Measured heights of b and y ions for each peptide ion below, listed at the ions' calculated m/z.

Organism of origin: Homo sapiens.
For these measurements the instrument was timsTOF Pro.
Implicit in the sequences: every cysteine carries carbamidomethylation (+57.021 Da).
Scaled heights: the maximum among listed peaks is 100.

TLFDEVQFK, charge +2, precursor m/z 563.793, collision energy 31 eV
    Masse 294.181, Int. 85 "y2"
    Masse 422.240, Int. 45 "y3"
    Masse 521.308, Int. 60 "y4"
    Masse 650.351, Int. 75 "y5"
    Masse 765.378, Int. 72 "y6"
    Masse 912.446, Int. 100 "y7"

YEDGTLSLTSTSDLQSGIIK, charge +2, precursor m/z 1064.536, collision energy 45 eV
    Masse 430.302, Int. 77 "y4"
    Masse 465.162, Int. 69 "b4"
    Masse 566.209, Int. 25 "b5"
    Masse 645.393, Int. 55 "y6"
    Masse 679.293, Int. 80 "b6"
    Masse 758.477, Int. 85 "y7"
    Masse 766.325, Int. 53 "b7"
    Masse 879.409, Int. 63 "b8"
    Masse 960.536, Int. 100 "y9"
    Masse 980.457, Int. 54 "b9"
    Masse 1061.584, Int. 33 "y10"
    Masse 1067.489, Int. 51 "b10"
    Masse 1148.616, Int. 34 "y11"
    Masse 1249.663, Int. 10 "y12"
    Masse 1362.747, Int. 42 "y13"

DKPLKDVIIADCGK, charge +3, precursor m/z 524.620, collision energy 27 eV
    Masse 244.129, Int. 77 "b2"
    Masse 454.266, Int. 41 "b4"
    Masse 455.274, Int. 100 "b8++"
    Masse 479.192, Int. 50 "y4"
    Masse 550.229, Int. 67 "y5"
    Masse 663.313, Int. 66 "y6"
    Masse 664.866, Int. 72 "y12++"
    Masse 697.388, Int. 56 "b6"
    Masse 776.397, Int. 38 "y7"
    Masse 796.456, Int. 97 "b7"
    Masse 909.540, Int. 76 "b8"
    Masse 990.492, Int. 45 "y9"

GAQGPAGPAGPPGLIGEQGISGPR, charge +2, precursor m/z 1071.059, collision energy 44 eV
    Masse 314.146, Int. 100 "b4"
    Masse 482.236, Int. 62 "b6"
    Masse 539.257, Int. 74 "b7"
    Masse 707.347, Int. 51 "b9"
    Masse 764.369, Int. 58 "b10"
    Masse 843.432, Int. 43 "y8"
    Masse 900.453, Int. 37 "y9"
    Masse 958.474, Int. 72 "b12"
    Masse 1013.537, Int. 46 "y10"
    Masse 1377.749, Int. 19 "y14"
    Masse 1434.770, Int. 45 "y15"
    Masse 1602.860, Int. 43 "y17"

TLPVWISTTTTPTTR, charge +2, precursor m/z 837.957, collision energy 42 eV
    Masse 276.167, Int. 100 "y2"
    Masse 411.260, Int. 96 "b4"
    Masse 575.315, Int. 88 "y5"
    Masse 676.362, Int. 68 "y6"
    Masse 777.410, Int. 79 "y7"
    Masse 878.458, Int. 59 "y8"
    Masse 965.490, Int. 59 "y9"
    Masse 1078.574, Int. 63 "y10"

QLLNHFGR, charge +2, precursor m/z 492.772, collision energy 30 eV
    Masse 355.234, Int. 49 "b3"
    Masse 379.209, Int. 42 "y3"
    Masse 516.268, Int. 100 "y4"
    Masse 606.336, Int. 47 "b5"
    Masse 630.311, Int. 18 "y5"

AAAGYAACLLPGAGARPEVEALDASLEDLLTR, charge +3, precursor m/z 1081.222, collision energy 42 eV
    Masse 389.251, Int. 31 "y3"
    Masse 434.203, Int. 97 "b5"
    Masse 502.335, Int. 66 "y4"
    Masse 505.241, Int. 89 "b6"
    Masse 576.278, Int. 32 "b7"
    Masse 617.362, Int. 88 "y5"
    Masse 736.308, Int. 77 "b8"
    Masse 736.377, Int. 68 "b16++"
    Masse 746.404, Int. 58 "y6"
    Masse 849.392, Int. 55 "b9"
    Masse 849.425, Int. 24 "b18++"
    Masse 859.488, Int. 45 "y7"
    Masse 962.476, Int. 54 "b10"
    Masse 963.481, Int. 74 "b20++"
    Masse 964.010, Int. 8 "y17++"
    Masse 1132.584, Int. 55 "y10"
    Masse 1140.595, Int. 100 "y22++"
    Masse 1197.137, Int. 57 "y23++"
    Masse 1253.679, Int. 87 "y24++"
    Masse 1333.695, Int. 34 "y25++"
    Masse 1369.213, Int. 71 "y26++"
    Masse 1404.732, Int. 92 "y27++"

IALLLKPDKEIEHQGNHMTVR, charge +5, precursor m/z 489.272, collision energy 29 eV
    Masse 298.213, Int. 60 "b3"
    Masse 375.235, Int. 100 "y3"
    Masse 506.276, Int. 21 "y4"
    Masse 643.334, Int. 63 "y5"
    Masse 725.846, Int. 49 "y12++"
    Masse 757.377, Int. 12 "y6"
    Masse 814.399, Int. 57 "y7"
    Masse 843.483, Int. 35 "b15++"
    Masse 895.934, Int. 57 "y15++"
    Masse 942.457, Int. 38 "y8"
    Masse 1079.516, Int. 17 "y9"
    Masse 1208.559, Int. 35 "y10"

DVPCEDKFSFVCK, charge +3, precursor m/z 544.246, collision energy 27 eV
    Masse 307.143, Int. 88 "y2"
    Masse 553.280, Int. 98 "y4"
    Masse 640.312, Int. 66 "y5"
    Masse 660.292, Int. 100 "y10++"
    Masse 708.818, Int. 96 "y11++"
    Masse 787.381, Int. 95 "y6"
    Masse 1159.545, Int. 70 "y9"

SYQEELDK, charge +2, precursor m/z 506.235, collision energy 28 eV
    Masse 262.140, Int. 51 "y2"
    Masse 375.224, Int. 100 "y3"
    Masse 504.266, Int. 58 "y4"
    Masse 633.309, Int. 66 "y5"
    Masse 637.246, Int. 59 "b5"
    Masse 761.368, Int. 86 "y6"

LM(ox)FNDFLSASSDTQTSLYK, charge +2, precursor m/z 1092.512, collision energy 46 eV
    Masse 261.127, Int. 32 "b2"
    Masse 310.176, Int. 40 "y2"
    Masse 408.195, Int. 67 "b3"
    Masse 423.260, Int. 43 "y3"
    Masse 510.292, Int. 39 "y4"
    Masse 522.238, Int. 35 "b4"
    Masse 611.340, Int. 31 "y5"
    Masse 637.265, Int. 93 "b5"
    Masse 739.398, Int. 25 "y6"
    Masse 784.333, Int. 18 "b6"
    Masse 840.446, Int. 83 "y7"
    Masse 897.417, Int. 100 "b7"
    Masse 955.473, Int. 39 "y8"
    Masse 984.450, Int. 15 "b8"
    Masse 1042.505, Int. 21 "y9"
    Masse 1055.487, Int. 42 "b9"
    Masse 1129.537, Int. 69 "y10"
    Masse 1142.519, Int. 28 "b10"
    Masse 1200.574, Int. 16 "y11"
    Masse 1287.606, Int. 50 "y12"
    Masse 1400.690, Int. 22 "y13"
    Masse 1547.759, Int. 44 "y14"